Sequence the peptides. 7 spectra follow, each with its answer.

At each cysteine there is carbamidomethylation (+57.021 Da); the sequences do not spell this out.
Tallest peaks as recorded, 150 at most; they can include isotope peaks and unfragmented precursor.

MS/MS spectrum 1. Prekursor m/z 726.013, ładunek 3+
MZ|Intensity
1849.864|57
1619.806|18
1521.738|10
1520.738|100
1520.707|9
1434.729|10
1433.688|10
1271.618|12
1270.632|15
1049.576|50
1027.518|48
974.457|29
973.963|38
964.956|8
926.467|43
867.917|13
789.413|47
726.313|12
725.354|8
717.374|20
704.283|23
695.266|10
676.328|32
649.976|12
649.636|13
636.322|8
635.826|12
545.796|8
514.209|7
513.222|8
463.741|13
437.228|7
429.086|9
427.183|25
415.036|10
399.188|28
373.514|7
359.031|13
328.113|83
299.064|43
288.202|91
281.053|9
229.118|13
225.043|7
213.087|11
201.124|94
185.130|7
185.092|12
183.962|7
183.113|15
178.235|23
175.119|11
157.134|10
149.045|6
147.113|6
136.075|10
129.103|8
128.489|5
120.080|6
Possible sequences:
* EVPDDVSYGSVTHLSEGDLR as its M+1 isotope, very high, 99%
Labelled peaks:
136.075 imm Y
175.119 y1
185.092 internal PD-CO
201.124 a2
213.087 internal PD
229.118 b2
288.202 y2
328.113 internal PDD
427.183 internal VPDD
463.741 y8²⁺
635.826 y12²⁺
636.322 y12²⁺ M+1
676.328 y6
789.413 y7
867.917 y16²⁺
926.467 y8
964.956 y18-H2O²⁺
973.963 y18²⁺
974.457 y18²⁺ M+1
1027.518 y9
1270.632 y12
1433.688 y13
1520.738 y14
1521.738 y14 M+1
1619.806 y15
1849.864 y17

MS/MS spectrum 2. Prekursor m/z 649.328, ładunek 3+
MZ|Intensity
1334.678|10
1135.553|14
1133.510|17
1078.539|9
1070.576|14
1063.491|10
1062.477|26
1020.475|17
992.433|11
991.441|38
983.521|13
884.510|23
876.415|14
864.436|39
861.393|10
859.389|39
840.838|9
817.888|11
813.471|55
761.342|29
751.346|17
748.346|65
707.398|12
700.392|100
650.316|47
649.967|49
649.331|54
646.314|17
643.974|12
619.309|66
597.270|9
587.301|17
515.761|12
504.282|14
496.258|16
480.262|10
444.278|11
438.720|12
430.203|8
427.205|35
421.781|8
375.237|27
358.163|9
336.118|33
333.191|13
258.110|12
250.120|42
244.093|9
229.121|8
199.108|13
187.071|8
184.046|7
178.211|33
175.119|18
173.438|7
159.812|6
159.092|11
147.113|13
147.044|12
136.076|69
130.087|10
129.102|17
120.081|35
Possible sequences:
* KTIDEILAADQEDESLR, very high, 99%
Labelled peaks:
175.119 y1
187.071 internal AD
229.121 internal ID
244.093 internal DQ
258.110 internal QE
358.163 internal IDE
375.237 y3
430.203 y7-NH3²⁺
504.282 y4
587.301 b5
619.309 y5
649.331 parent³⁺
700.392 b6
748.346 y6
813.471 b7
859.389 y7-NH3
876.415 y7
884.510 b8
991.441 y8
1062.477 y9
1070.576 b10
1133.510 y10

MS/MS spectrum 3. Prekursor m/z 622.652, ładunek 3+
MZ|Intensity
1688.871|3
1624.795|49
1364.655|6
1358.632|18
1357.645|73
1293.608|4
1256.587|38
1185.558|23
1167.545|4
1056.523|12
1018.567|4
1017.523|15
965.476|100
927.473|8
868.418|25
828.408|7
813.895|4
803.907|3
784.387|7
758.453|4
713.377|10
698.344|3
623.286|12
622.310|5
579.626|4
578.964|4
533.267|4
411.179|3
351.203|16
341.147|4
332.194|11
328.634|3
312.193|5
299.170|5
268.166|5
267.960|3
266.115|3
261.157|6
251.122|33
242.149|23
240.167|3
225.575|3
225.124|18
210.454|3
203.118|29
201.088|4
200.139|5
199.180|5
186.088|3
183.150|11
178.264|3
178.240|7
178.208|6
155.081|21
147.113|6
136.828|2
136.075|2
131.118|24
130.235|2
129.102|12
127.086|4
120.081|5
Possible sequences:
* LQGPITAEEVN(deam)HMLANK, very high, 99%
Labelled peaks:
127.086 internal GP-CO
129.102 y1-H2O
147.113 y1
155.081 internal GP
186.088 internal QG
201.088 internal AE
225.124 b2-NH3
242.149 b2
261.157 y2
268.166 internal GPI
299.170 b3
312.193 internal PIT
332.194 y3
713.377 y6
784.387 y14²⁺
803.907 y15-H2O²⁺
828.408 y7
868.418 y16-NH3²⁺
927.473 y8
1056.523 y9
1167.545 y10-H2O
1185.558 y10
1256.587 y11
1357.645 y12
1624.795 y15

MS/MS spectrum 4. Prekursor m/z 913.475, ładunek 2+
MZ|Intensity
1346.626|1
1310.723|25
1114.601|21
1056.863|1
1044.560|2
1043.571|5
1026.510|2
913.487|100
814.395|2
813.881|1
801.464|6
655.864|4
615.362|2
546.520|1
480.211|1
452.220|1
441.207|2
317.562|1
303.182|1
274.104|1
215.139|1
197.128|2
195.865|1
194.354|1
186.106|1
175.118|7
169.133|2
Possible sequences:
* EIN(deam)GTPVANQSVAQLQR, high, 90%
Labelled peaks:
169.133 internal PV-CO
175.118 y1
197.128 internal PV
215.139 a2
274.104 internal N(deam)GT
303.182 y2
615.362 y5
655.864 y12²⁺
801.464 y7
1043.571 y9
1114.601 y10
1310.723 y12

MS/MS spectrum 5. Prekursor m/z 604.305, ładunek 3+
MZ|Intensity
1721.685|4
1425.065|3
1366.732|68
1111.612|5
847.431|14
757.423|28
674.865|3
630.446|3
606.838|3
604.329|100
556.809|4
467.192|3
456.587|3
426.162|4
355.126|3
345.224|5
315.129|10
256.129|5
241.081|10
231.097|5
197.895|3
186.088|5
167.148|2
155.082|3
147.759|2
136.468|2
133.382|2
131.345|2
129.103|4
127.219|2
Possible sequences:
* EEGQPGTPEKPLSDLGR as its M+1 isotope, high, 90%
Labelled peaks:
155.082 internal PG
186.088 internal GQ
231.097 a2
241.081 b2-H2O
256.129 internal PGT
315.129 internal EGQ
345.224 y3
426.162 b4-H2O
606.838 y11²⁺
674.865 y13-H2O²⁺
757.423 y7
1111.612 y10
1366.732 y13

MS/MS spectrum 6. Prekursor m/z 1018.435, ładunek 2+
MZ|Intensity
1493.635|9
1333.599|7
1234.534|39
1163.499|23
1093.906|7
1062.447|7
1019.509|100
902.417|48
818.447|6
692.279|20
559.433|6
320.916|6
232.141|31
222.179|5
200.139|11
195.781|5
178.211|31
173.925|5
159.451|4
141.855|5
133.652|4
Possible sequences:
* NLEGECVATCPIGCQN(deam)GR, high, 90%
Labelled peaks:
200.139 a2
232.141 y2
692.279 y6
902.417 y8
1062.447 y9
1163.499 y10
1234.534 y11
1333.599 y12
1493.635 y13

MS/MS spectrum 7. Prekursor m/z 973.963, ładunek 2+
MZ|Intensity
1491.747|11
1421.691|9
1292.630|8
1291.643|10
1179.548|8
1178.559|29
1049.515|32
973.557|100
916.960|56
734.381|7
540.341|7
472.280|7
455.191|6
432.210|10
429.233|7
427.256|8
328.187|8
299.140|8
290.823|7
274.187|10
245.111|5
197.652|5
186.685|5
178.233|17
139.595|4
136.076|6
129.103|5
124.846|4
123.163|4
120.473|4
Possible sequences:
* YYQAEIESIDTNESKR as its M+1 isotope, high, 90%
Labelled peaks:
136.076 imm Y
299.140 a2
455.191 b3
734.381 y6
1049.515 y9
1178.559 y10
1291.643 y11

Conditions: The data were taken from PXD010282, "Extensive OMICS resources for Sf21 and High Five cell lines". The study's record names Spodoptera frugiperda and Trichoplusia ni. Protein digestion was performed with trypsin. Fragment peaks have been charge-reduced to 1+ wherever their charge could be determined.